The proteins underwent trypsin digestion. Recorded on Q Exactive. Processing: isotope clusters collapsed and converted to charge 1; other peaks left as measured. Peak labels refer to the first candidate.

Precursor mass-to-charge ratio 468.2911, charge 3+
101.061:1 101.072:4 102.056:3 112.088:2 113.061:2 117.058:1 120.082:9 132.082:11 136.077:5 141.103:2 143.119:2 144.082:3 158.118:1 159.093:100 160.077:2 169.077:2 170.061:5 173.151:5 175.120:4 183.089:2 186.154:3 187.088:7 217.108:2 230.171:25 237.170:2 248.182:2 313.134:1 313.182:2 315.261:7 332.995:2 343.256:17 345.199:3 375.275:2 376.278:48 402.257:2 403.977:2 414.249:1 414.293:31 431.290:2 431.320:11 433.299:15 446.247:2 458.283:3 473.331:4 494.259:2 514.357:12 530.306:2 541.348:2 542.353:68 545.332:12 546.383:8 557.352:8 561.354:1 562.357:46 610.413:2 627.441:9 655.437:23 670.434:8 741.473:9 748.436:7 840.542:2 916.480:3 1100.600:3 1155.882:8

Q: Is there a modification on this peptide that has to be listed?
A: Yes, record a TMT 6/10/11-plex tag on the N-terminus and a TMT 6/10/11-plex tag on K7.

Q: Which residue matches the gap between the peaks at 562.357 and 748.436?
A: The residue matching the gap of 186.079 is tryptophan (W), residue mass 186.079.

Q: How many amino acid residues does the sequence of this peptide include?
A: A total of 7 residues.

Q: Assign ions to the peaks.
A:
376.278,y_1 +K(+229.16)
562.357,y_2 +W
748.436,y_3 +W
343.256,b_1 +(+229.16)-L
414.293,b_2 +A
542.353,b_3 +Q
655.437,b_4 +L
545.332,y_2-17
315.261,a_1
514.357,a_3
627.441,a_4
101.072,Imm-Q
159.093,Imm-W
230.171,cleaved tag

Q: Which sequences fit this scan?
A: (+229.16)-LAQLWWK(+229.16) (confidence 0.98)

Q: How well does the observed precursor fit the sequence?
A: Calculation gives m/z 468.2919, hence an error of -1.7 ppm.

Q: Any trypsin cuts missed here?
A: No.